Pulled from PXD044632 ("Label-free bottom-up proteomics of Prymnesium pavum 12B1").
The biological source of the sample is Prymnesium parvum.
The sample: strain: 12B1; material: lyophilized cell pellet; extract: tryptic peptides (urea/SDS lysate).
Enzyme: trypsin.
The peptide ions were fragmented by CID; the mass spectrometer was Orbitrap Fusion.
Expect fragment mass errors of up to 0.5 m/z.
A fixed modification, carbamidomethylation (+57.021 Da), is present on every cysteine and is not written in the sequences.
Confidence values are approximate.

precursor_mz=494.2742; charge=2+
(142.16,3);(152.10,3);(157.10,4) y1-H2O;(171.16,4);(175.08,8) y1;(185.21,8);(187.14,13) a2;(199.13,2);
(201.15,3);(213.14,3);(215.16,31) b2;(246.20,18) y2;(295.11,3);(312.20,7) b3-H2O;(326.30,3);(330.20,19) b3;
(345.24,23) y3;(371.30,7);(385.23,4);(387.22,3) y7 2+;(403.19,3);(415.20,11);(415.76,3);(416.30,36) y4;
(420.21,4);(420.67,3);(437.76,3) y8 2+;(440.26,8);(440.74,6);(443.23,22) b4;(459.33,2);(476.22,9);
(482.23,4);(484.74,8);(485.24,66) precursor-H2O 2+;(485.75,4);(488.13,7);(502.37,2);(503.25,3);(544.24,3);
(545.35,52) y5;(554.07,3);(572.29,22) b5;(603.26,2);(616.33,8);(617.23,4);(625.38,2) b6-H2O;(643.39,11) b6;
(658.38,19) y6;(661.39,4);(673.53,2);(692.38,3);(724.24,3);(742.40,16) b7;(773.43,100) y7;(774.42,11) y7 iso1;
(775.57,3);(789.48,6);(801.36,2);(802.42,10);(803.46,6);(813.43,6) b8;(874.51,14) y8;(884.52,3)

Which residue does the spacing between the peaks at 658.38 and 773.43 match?
Difference 115.05, in line with aspartate (D) (residue mass 115.03).

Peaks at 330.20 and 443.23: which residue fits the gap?
The two peaks differ by 113.03; this matches leucine or isoleucine (L/I), residue mass 113.08.

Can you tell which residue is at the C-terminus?
Arginine, written R.

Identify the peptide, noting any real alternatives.
LTDLEAVAR (99%)

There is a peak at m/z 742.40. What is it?
m/z 742.40 is assigned as b7, that is, the first 7 residues (LTDLEAV), charge 1+.

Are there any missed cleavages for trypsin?
No, none.

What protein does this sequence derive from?
cystathionine gamma-lyase (AB1Y20_014400, A0AB34IG40), residues 251 to 259.

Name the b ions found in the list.
b2, b3, b4, b5, b6, b7 and b8.